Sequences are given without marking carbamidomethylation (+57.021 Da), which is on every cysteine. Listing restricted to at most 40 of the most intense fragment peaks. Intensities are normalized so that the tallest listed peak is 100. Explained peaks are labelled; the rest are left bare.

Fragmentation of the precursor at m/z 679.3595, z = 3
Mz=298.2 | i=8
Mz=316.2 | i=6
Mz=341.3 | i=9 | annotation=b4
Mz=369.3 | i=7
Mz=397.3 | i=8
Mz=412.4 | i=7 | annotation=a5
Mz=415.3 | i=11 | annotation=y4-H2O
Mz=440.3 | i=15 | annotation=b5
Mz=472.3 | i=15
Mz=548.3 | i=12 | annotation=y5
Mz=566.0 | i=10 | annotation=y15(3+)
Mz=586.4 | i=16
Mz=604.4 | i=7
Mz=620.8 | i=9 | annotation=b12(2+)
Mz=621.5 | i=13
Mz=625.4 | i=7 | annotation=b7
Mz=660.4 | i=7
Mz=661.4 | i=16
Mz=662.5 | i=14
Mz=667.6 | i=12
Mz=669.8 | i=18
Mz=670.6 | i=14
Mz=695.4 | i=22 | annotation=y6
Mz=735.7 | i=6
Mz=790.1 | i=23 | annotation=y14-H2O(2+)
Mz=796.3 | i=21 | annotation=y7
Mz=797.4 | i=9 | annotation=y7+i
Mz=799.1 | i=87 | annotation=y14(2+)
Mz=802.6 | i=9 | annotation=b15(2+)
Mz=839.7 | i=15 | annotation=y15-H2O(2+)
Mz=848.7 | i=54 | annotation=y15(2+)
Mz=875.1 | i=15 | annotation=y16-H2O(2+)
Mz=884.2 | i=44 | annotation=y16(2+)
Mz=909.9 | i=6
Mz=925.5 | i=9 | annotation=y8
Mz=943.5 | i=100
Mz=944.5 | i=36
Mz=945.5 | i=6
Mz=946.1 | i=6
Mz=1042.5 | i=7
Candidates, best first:
1. VGLAVGKPFLEETFDSQAK, probability 99%
Elemental formula: C93H146N22O29
Calculated monoisotopic mass: 2035.0626 Da
Precursor error: -2.9 ppm
Bonds covered: 9 of 18
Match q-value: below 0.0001
Order not shown by the fragments: V1-L3, G6-K7, P8-E11, S16-K19

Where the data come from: Origin (species): Magallana gigas. Recorded for this sample: material: gill mitochondria; extract: phosphoprotein-enriched mitochondrial proteins. Peptides were produced with trypsin as the protease. MS2 resolution: low (0.5 m/z tolerance).